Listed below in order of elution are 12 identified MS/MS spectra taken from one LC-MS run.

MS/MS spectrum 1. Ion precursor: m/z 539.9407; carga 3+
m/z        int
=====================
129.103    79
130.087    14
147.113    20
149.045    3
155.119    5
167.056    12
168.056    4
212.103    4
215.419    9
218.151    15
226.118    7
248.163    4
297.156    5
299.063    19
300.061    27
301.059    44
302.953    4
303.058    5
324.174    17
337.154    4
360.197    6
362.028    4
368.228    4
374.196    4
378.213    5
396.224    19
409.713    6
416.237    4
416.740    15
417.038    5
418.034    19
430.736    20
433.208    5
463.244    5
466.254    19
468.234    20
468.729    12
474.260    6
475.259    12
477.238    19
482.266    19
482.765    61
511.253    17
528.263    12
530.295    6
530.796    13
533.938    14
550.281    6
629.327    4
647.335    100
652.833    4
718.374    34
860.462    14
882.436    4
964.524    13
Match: EGKVDENKAPNSTTK
Certainty: 90%
Fragment ions:
647.335  y6
129.103  y1-H2O
718.374  y7
147.113  y1
396.224  b4-H2O
477.238  b9-H2O(2+)
511.253  b5-H2O
324.174  y6(2+)
533.938  parent-H2O(3+)
130.087  y1-NH3
550.281  y5
297.156  b3-H2O
248.163  y2
882.436  b8-H2O
629.327  y6-H2O

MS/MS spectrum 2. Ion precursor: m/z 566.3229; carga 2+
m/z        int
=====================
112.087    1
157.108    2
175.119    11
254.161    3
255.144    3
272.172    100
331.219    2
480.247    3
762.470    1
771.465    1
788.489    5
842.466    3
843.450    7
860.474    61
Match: RPAHALVDPR
Certainty: 90%
Fragment ions:
272.172  y2
860.474  b8
175.119  y1
843.450  b8-NH3
255.144  y2-NH3
842.466  b8-H2O
254.161  b2
157.108  y1-H2O
112.087  R-NH3 immonium

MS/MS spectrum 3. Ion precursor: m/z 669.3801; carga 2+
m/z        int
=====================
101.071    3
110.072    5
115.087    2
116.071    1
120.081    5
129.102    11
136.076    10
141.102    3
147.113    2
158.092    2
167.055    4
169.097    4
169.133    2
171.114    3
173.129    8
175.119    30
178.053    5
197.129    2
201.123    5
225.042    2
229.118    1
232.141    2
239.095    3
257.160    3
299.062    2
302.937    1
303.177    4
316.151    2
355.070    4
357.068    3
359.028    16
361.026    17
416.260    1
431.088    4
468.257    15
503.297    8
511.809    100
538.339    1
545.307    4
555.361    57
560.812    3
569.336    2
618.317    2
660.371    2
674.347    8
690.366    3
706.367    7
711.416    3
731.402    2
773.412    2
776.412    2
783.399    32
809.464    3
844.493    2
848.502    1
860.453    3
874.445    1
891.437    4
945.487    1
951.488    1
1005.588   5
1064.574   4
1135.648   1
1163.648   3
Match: SLDPVRDPALVR
Certainty: 99%
Fragment ions:
511.809  y9(2+)
555.361  y5
783.399  b7
175.119  y1
468.257  int(DPVR)
503.297  y9-NH3(2+)
173.129  a2
201.123  b2
1005.588  y9-NH3
169.097  int(PA)
1064.574  b10
1163.648  b11
257.160  y2-NH3
809.464  y7-NH3
141.102  int(PA-CO)
560.812  y10-NH3(2+)
316.151  b3
169.133  int(PV-CO)
158.092  y1-NH3
197.129  int(PV)
660.371  parent-H2O(2+)
951.488  b9
538.339  y5-NH3
1135.648  a11
229.118  int(LD)

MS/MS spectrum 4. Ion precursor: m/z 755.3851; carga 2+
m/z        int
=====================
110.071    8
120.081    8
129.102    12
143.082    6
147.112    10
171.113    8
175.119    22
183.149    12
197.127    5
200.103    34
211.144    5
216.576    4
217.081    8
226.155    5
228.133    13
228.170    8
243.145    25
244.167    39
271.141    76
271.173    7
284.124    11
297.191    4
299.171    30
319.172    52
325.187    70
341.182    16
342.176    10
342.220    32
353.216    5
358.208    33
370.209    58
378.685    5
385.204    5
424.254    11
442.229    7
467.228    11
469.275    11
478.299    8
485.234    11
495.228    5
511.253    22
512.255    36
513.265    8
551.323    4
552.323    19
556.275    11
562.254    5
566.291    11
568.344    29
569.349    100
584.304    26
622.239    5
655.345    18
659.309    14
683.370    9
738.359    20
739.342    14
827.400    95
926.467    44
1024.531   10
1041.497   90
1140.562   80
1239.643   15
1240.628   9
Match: AAGAVVDVAPPGADGSR
Certainty: 99%
Fragment ions:
827.400  y9
1041.497  y11
1140.562  y12
271.141  b4
370.209  b5
319.172  y3
926.467  y10
200.103  b3
299.171  int(AGAV)
584.304  b7
243.145  a4
175.119  y1
738.359  y8-H2O
1239.643  y13
659.309  y7
739.342  y8-NH3
228.133  int(GAV)
469.275  b6
566.291  b7-H2O
683.370  b8
171.113  int(AV)
143.082  b2
378.685  y8(2+)
562.254  y6

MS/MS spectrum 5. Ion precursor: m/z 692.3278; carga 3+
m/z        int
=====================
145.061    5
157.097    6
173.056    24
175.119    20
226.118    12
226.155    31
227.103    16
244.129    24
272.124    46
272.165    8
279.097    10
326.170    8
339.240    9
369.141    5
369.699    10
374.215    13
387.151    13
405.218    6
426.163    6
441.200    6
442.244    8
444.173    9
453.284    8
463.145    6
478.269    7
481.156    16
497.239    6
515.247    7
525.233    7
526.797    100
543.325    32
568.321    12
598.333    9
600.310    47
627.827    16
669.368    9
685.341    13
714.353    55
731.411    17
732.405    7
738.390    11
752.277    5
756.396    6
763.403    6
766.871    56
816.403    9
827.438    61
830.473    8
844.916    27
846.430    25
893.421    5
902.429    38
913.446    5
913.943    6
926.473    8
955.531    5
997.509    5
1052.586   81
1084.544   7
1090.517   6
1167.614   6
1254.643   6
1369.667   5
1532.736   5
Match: DGVDGVYDSDPKINPEAQR
Certainty: 99%
Fragment ions:
526.797  y9(2+)
1052.586  y9
827.438  y7
766.871  y13(2+)
714.353  y6
600.310  y5
272.124  b3
902.429  y16(2+)
226.155  int(PK)
844.916  y15(2+)
244.129  a3
173.056  b2
175.119  y1
627.827  y11(2+)
481.156  int(YDSD)
227.103  int(PE)
374.215  y3
685.341  y12(2+)
387.151  b4
279.097  int(YD)
816.403  y14(2+)
444.173  b5
339.240  int(PKI)
453.284  int(PKIN)
478.269  y8(2+)
525.233  b6-H2O
1167.614  y10
1254.643  y11
426.163  b5-H2O
157.097  int(GV)
405.218  y7-H2O(2+)
369.141  b4-H2O
1369.667  y12
955.531  y8
1532.736  y13
145.061  a2
893.421  y16-H2O(2+)

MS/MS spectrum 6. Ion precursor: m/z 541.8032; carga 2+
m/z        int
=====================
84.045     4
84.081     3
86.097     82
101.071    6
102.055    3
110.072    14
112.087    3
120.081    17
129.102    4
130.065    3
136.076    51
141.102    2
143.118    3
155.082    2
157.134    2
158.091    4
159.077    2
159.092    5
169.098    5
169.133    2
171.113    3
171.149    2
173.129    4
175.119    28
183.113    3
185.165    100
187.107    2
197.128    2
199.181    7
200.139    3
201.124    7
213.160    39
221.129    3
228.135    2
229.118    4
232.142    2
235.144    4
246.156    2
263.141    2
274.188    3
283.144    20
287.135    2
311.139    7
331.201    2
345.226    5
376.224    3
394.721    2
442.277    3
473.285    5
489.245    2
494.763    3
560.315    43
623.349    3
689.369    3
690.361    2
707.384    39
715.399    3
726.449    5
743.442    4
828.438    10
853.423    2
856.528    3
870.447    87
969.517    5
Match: LVYFSQAVR
Certainty: 99%
Fragment ions:
185.165  a2
870.447  y7
86.097  L/I immonium
136.076  Y immonium
560.315  y5
213.160  b2
707.384  y6
175.119  y1
283.144  int(YF-CO)
120.081  F immonium
311.139  int(YF)
101.071  Q immonium
345.226  y3
473.285  y4
969.517  y8
235.144  int(VY-CO)
158.091  y1-NH3
84.045  Q-NH3 immonium
171.113  int(AV)
112.087  R-NH3 immonium
143.118  int(AV-CO)
274.188  y2
376.224  b3
689.369  y6-H2O
690.361  y6-NH3
853.423  y7-NH3
263.141  int(VY)
287.135  int(SQA)

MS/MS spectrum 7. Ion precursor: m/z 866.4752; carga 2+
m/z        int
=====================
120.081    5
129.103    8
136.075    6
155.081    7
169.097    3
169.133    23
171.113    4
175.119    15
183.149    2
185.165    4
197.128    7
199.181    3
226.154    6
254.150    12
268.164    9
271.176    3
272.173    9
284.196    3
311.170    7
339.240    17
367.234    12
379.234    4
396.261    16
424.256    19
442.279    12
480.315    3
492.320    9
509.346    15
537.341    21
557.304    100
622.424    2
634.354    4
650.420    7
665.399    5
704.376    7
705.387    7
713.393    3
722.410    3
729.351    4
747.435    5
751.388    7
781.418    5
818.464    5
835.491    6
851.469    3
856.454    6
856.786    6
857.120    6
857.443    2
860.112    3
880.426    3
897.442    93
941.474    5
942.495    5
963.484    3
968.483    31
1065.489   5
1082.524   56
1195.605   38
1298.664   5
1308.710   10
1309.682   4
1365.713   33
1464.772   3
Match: IGPVGLLNAPAGDPTSPR
Certainty: 99%
Fragment ions:
557.304  y5
897.442  y9
1082.524  y11
1195.605  y12
1365.713  y14
968.483  y10
169.133  int(PV-CO)
537.341  b6
424.256  b5
339.240  a4
396.261  a5
175.119  y1
509.346  a6
367.234  b4
254.150  int(GPV)
272.173  y2
268.164  b3
197.128  int(PV)
311.170  int(GPVG)
155.081  int(GP)
650.420  b7
835.491  b9
781.418  y16(2+)
747.435  b8-NH3
1065.489  y11-NH3
171.113  b2
729.351  y7
880.426  y9-NH3
169.097  int(AP)
1464.772  y15
284.196  int(GLL)
480.315  int(PVGLL)

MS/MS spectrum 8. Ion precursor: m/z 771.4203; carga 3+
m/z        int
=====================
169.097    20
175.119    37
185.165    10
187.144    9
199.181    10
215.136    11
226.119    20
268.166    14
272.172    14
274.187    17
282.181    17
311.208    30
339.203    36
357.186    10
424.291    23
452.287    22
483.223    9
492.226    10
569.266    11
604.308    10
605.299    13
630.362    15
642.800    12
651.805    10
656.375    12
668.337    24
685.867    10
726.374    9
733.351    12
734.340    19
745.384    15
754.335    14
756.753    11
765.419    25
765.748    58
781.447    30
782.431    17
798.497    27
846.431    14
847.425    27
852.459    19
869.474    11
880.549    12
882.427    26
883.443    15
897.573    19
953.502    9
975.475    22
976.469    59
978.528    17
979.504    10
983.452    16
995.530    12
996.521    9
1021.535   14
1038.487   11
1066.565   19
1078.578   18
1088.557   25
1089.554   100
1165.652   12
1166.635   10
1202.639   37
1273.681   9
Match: RAEGGPGEQTFATLVGLSLRPR
Certainty: 90%
Fragment ions:
765.748  parent-NH3(3+)
175.119  y1
798.497  y7
765.419  parent-H2O(3+)
897.573  y8
1078.578  y21(2+)
978.528  y19(2+)
983.452  b10
754.335  b8
272.172  y2
642.800  b13-H2O(2+)
880.549  y8-NH3
651.805  b13(2+)
492.226  b10(2+)
357.186  b3
483.223  b10-H2O(2+)
Probable second peptide in the scan: IGPAIIELEATEQR, charge 2, m/z 770.42; its peaks: b3 268.166, b4 339.203, b5 452.287, y6 733.351, y7 846.431, y8 975.475, y9 1088.557

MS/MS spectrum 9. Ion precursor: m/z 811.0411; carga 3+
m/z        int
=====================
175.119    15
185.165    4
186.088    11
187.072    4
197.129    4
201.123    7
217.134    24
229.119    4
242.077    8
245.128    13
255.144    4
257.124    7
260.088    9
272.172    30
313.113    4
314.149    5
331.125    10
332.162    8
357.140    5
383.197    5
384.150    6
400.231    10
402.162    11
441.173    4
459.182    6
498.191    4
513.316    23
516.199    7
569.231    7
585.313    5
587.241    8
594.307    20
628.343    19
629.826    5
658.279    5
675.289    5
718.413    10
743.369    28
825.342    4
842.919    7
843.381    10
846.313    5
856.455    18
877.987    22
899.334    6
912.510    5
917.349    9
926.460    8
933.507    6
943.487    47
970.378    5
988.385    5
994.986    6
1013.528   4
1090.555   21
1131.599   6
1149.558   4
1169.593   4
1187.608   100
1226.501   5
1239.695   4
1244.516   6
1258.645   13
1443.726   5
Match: GSDAAGGSGADAAGQAPFSLDDLQPR
Certainty: 99%
Fragment ions:
1187.608  y10
943.487  y8
272.172  y2
743.369  y6
217.134  int(PF-CO)
513.316  y4
1090.555  y9
594.307  y10(2+)
628.343  y5
856.455  y7
175.119  y1
245.128  int(PF)
1258.645  y11
186.088  int(GQ)
402.162  b5
331.125  b4
400.231  y3
260.088  b3
332.162  int(PFS)
926.460  y8-NH3
242.077  b3-H2O
201.123  int(SL)
257.124  int(AGQ)
1244.516  b16
459.182  b6
384.150  b5-H2O
970.378  b13-H2O
1443.726  y13
1226.501  b16-H2O
314.149  int(PFS-H2O)
629.826  y11(2+)
1169.593  y10-H2O
498.191  b7-H2O
187.072  int(DA)
229.119  int(LD)
441.173  b6-H2O
313.113  b4-H2O
255.144  y2-NH3

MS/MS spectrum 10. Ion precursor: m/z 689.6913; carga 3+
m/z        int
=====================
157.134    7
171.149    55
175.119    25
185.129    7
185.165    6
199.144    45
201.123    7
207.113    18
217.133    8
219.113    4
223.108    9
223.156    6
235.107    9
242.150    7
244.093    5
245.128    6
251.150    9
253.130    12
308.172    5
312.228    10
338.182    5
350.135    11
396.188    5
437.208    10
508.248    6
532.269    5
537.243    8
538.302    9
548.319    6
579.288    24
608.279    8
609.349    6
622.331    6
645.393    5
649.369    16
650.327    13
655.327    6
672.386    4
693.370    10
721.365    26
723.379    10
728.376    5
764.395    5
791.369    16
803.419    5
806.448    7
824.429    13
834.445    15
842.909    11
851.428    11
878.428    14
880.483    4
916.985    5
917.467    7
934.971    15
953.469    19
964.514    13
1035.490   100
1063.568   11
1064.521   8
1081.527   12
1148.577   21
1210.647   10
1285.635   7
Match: VVLAGGDGLHLPFPDAAFDR
Certainty: 99%
Fragment ions:
1035.490  y9
171.149  a2
199.144  b2
175.119  y1
579.288  y5
1148.577  y10
791.369  y7
934.971  y18(2+)
878.428  y17(2+)
842.909  y16(2+)
312.228  b3
251.150  int(LH)
217.133  int(PF-CO)
185.129  int(LA)
1285.635  y11
157.134  int(LA-CO)
242.150  int(LAG)
508.248  y4
245.128  int(PF)
223.156  int(LH-CO)
728.376  y13(2+)
396.188  y7(2+)
308.172  int(GLH)
219.113  y3(2+)

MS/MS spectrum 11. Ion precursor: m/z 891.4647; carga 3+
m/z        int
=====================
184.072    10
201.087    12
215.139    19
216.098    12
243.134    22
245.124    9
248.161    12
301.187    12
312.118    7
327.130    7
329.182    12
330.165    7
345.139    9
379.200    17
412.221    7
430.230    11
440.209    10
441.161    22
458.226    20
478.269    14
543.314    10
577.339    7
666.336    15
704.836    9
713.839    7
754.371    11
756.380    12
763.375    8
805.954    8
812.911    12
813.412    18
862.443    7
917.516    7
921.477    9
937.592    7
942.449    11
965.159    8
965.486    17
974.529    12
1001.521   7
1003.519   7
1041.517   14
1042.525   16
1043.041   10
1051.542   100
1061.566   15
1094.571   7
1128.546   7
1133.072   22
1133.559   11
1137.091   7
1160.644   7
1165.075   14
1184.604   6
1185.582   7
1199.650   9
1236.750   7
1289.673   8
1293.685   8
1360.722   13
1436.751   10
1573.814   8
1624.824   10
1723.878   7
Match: IESAGIPGGGLFHFEVSGPGSVVVMTK
Certainty: 99%
Fragment ions:
1051.542  y21(2+)
243.134  b2
458.226  b5
215.139  a2
965.486  y19-H2O(2+)
379.200  y3
1042.525  y21-H2O(2+)
1061.566  y11
478.269  y4
248.161  y2
329.182  int(SAGI)
974.529  y10
216.098  int(SAG)
430.230  a5
440.209  b5-H2O
1436.751  y14
1043.041  y21-NH3(2+)
345.139  int(ESAG)
1289.673  y13
1573.814  y15
1160.644  y12
577.339  y5
330.165  b3
917.516  y9

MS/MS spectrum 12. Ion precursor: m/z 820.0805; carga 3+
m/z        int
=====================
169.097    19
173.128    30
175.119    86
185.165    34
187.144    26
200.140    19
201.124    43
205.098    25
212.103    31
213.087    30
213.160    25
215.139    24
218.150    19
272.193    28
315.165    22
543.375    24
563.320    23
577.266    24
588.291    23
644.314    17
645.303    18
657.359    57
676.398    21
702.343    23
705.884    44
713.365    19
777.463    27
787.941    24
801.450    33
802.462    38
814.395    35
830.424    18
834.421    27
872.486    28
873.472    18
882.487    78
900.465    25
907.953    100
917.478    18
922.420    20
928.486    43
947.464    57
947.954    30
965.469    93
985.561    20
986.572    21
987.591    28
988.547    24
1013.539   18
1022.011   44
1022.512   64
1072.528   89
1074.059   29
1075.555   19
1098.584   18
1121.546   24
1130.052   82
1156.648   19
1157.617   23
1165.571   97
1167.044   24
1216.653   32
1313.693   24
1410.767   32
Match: KADTLDFNQFWAAYEDLVRR
Certainty: 99%
Fragment ions:
907.953  y14(2+)
1165.571  y19(2+)
965.469  y15(2+)
1072.528  y17(2+)
175.119  y1
1130.052  y18(2+)
1022.512  y16(2+) 13C
1022.011  y16(2+)
814.395  parent-NH3(3+)
272.193  y4(2+)
834.421  y13(2+)
1121.546  y18-NH3(2+)
543.375  y4
315.165  b3
200.140  b2
1075.555  y9-NH3
713.365  y11(2+)
644.314  b6

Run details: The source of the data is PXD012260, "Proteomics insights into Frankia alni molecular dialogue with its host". Origin (species): Frankia alni ACN14a. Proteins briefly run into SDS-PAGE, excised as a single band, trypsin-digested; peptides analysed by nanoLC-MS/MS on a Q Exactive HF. Conditions of this sample: strain: ACN14a. For digestion, trypsin was used.